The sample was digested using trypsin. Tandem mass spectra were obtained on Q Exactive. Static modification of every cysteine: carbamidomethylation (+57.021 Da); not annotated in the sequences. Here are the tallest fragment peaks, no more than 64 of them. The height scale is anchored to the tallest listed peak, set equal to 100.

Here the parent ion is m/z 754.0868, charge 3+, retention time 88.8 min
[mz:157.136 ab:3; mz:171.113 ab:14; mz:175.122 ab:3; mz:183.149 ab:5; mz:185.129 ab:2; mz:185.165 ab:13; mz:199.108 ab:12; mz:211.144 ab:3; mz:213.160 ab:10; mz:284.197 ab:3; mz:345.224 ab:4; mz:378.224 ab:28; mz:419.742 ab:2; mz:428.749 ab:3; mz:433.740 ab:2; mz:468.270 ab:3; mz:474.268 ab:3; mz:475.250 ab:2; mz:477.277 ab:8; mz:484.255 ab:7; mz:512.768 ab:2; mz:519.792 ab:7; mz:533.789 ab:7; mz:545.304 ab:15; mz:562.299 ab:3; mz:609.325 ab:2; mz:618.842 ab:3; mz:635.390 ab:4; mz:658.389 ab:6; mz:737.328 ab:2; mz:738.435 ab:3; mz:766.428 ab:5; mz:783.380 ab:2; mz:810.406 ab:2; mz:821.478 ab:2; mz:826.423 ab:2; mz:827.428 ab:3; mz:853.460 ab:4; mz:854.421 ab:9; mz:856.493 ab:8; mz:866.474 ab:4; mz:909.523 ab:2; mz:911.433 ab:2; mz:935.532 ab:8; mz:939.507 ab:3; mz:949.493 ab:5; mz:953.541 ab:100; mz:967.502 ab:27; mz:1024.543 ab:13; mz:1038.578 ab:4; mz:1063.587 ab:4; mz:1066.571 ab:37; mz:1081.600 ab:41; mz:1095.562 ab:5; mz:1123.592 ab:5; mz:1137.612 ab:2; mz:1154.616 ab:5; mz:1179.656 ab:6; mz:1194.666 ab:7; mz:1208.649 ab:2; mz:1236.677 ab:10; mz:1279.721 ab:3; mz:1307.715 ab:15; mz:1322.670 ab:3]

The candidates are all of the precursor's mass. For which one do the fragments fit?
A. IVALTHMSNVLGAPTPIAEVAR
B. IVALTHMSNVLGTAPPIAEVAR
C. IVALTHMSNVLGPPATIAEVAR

Option: A; peptide: IVALTHMSNVLGAPTPIAEVAR.

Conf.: 99%
Marked peaks: y1 (175.122); y3 (345.224); y4 (474.268); y5 (545.304); y6 (658.389); y7++ (378.224); y8 (856.493); y8++ (428.749); y9 (953.541); y9++ (477.277); y11 (1081.600); y20++ (1024.543); b2 (213.160); b3 (284.197); b6 (635.390); b7 (766.428); b8 (853.460); b9 (967.502); b9++ (484.255); b10 (1066.571); b10++ (533.789); b11 (1179.656); b12 (1236.677); b12++ (618.842); b13 (1307.715); y8-H2O++ (419.742); y9-H2O (935.532); y9-H2O++ (468.270); y11-H2O (1063.587); b9-H2O (949.493); b9-H2O++ (475.250); a2 (185.165); a7 (738.435); a9 (939.507); a10 (1038.578); a13 (1279.721); internal-VA (171.113); internal-PI-CO (183.149); internal-AL (185.129); internal-PT (199.108); internal-PI (211.144); internal-PTPIAE (609.325)